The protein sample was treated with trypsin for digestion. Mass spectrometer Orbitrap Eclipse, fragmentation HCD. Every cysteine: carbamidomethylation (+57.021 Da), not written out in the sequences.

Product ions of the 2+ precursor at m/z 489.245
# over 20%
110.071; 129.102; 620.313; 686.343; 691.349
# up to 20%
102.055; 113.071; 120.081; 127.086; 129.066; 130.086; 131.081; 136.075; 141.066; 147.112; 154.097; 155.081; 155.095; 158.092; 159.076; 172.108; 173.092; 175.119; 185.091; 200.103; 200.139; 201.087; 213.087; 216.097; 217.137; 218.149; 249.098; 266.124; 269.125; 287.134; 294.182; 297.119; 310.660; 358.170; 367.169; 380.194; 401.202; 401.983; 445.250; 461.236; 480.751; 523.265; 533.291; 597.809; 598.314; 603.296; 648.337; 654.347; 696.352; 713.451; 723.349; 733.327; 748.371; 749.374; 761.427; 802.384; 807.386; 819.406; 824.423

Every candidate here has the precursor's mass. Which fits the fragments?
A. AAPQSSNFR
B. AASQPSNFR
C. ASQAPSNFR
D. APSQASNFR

C: ASQAPSNFR. Match counts for b and y ions: 2 for A, 6 for B, 9 for C and 2 for D.

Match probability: 90%
Ions assigned: 620.313 -> y5 | 691.349 -> y6 | 310.660 -> y5++ | 287.134 -> b3 | 401.202 -> y7-H2O++ | 175.119 -> y1 | 269.125 -> b3-H2O | 131.081 -> a2 | 216.097 -> internal SQ | 358.170 -> b4 | 159.076 -> b2 | 819.406 -> y7 | 802.384 -> y7-NH3 | 141.066 -> b2-H2O | 172.108 -> internal QA-CO | 120.081 -> Imm-F | 158.092 -> y1-NH3 | 200.103 -> internal QA | 523.265 -> y4 | 185.091 -> internal PS